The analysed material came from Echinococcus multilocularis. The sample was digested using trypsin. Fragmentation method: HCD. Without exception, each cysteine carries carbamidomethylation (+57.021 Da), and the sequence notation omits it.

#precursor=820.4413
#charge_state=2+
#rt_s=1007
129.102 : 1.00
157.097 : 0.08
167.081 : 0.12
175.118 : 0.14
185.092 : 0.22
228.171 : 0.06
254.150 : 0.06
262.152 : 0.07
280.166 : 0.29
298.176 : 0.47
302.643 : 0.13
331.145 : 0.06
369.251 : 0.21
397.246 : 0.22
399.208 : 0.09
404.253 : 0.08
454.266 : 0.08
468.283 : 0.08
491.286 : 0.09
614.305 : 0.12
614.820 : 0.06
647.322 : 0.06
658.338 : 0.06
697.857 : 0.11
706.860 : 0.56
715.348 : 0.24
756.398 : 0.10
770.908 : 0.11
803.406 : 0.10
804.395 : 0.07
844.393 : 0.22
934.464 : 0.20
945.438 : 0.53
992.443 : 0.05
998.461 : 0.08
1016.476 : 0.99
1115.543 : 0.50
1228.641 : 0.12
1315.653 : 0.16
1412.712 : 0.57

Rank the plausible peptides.
VKPSLVATETSQHSR - high

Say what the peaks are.
175.118	y1+
262.152	y2+
399.208	y3+
614.305	y5+
715.348	y6+
844.393	y7+
945.438	y8+
1016.476	y9+
1115.543	y10+
1228.641	y11+
614.820	y11++
1315.653	y12+
658.338	y12++
1412.712	y13+
706.860	y13++
770.908	y14++
228.171	b2+
998.461	y9-H2O+
697.857	y13-H2O++
454.266	b9-H2O++
157.097	int(PS-CO)
167.081	int(PS-H2O)
185.092	int(PS)
280.166	int(PSL-H2O)
298.176	int(PSL)
397.246	int(PSLV)
468.283	int(PSLVA)

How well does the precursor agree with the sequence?
With a calculated m/z of 820.4417, the error comes to -0.5 ppm.

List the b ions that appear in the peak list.
b2.

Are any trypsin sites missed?
Zero missed sites.

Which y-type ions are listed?
y1, y2, y3, y5, y6, y7, y8, y9, y10, y11, y12, y13 and y14.